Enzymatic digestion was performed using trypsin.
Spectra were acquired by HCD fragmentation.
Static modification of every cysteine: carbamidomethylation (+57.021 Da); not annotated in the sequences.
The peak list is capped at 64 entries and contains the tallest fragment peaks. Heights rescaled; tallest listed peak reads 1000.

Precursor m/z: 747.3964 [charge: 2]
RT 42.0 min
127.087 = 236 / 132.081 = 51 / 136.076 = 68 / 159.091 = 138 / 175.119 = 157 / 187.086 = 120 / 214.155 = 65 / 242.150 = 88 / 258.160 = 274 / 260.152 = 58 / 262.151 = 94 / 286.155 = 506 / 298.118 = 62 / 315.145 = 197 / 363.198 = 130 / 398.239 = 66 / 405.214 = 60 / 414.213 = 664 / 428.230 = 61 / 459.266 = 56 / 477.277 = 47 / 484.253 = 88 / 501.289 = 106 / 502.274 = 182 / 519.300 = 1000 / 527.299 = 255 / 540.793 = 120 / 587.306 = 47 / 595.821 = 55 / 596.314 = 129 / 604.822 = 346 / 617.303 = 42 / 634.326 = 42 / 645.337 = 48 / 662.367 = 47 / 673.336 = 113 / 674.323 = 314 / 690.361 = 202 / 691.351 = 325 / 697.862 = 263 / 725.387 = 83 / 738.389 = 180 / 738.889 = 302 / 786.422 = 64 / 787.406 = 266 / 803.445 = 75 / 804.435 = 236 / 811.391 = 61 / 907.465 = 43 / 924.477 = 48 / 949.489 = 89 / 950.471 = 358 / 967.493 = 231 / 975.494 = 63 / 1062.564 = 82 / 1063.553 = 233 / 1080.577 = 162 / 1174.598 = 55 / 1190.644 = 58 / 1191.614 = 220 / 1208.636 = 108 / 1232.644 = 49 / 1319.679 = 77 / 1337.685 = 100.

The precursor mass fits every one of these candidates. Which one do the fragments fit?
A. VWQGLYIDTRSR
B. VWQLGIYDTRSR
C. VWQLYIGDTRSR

Best fit: C

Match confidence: 0.99
Peak annotations: {"136.076": "Imm-Y", "159.091": "Imm-W", "175.119": "y1", "214.155": "int QL-CO", "242.150": "int QL", "258.160": "a2", "262.151": "y2", "286.155": "b2", "315.145": "int WQ", "405.214": "int QLY", "414.213": "b3", "428.230": "int WQL", "484.253": "y8++", "501.289": "y4-H2O", "502.274": "y4-NH3", "519.300": "y4", "527.299": "b4", "540.793": "y9++", "595.821": "y10-H2O++", "596.314": "y10-NH3++", "604.822": "y10++", "617.303": "y5-NH3", "634.326": "y5", "662.367": "a5", "673.336": "b5-NH3", "674.323": "y6-NH3", "690.361": "b5", "691.351": "y6", "697.862": "y11++", "738.389": "precursor-H2O++", "738.889": "precursor-NH3++", "786.422": "b6-NH3", "787.406": "y7-NH3", "803.445": "b6", "804.435": "y7", "949.489": "y8-H2O", "950.471": "y8-NH3", "967.493": "y8", "975.494": "b8", "1062.564": "y9-H2O", "1063.553": "y9-NH3", "1080.577": "y9", "1191.614": "y10-NH3", "1208.636": "y10", "1232.644": "b10", "1319.679": "b11"}